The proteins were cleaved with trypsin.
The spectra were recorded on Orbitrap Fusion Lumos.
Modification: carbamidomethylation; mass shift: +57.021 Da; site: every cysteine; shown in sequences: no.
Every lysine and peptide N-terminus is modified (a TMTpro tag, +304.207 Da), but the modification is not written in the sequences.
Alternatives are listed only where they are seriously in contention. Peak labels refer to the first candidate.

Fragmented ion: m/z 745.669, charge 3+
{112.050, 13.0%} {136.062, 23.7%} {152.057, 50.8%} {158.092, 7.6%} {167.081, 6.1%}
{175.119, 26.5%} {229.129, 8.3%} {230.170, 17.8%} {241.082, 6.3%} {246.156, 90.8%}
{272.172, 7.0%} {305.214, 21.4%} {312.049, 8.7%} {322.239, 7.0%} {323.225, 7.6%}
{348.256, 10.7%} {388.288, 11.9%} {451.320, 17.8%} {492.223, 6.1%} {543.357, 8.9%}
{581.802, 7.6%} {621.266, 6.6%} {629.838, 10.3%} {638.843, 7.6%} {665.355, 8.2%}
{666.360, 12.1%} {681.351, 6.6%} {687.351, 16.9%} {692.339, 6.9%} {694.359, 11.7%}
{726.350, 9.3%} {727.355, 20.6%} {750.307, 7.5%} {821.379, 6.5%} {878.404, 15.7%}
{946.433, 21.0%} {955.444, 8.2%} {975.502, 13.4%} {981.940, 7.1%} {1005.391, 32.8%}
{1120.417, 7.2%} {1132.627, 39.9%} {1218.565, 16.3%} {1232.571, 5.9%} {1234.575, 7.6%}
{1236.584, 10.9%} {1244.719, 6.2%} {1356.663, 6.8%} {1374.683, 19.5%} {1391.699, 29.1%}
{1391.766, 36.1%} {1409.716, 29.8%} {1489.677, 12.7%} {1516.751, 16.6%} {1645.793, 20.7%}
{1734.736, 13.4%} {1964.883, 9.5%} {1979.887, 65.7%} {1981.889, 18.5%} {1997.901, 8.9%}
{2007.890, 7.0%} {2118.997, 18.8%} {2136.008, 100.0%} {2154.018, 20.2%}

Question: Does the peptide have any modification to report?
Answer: Yes. The peptide carries the following: phosphorylation on S9.

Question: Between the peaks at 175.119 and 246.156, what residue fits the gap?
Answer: The spacing comes out at 71.037. That corresponds to alanine (A), residue mass 71.037.

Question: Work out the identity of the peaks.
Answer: 175.119: y1; 246.156: y2; 492.223: y4; 621.266: y5; 750.307: y6; 1132.627: b7; 158.092: y1-NH3; 229.129: y2-NH3; 1005.391: y9-H3PO4; 1120.417: y10-H3PO4; 543.357: b2-NH3; 629.838: b9-H3PO4(2+); 694.359: b10-H3PO4(2+); 1516.751: b11-H3PO4; 1645.793: b12-H3PO4; 946.433: b14-H3PO4(2+); 305.214: intact tag

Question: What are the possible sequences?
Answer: RVIENTDGS[Phospho]EEEMDAR
P(correct): 0.99

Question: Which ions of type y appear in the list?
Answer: y1, y2, y4, y5 and y6.

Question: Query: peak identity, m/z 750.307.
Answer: The peak at m/z 750.307 belongs to y6, i.e. the last 6 residues (EEMDAR), charge 1+.

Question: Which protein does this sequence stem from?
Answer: Myosin-11 (Myh11, O08638), residues 1946 to 1961.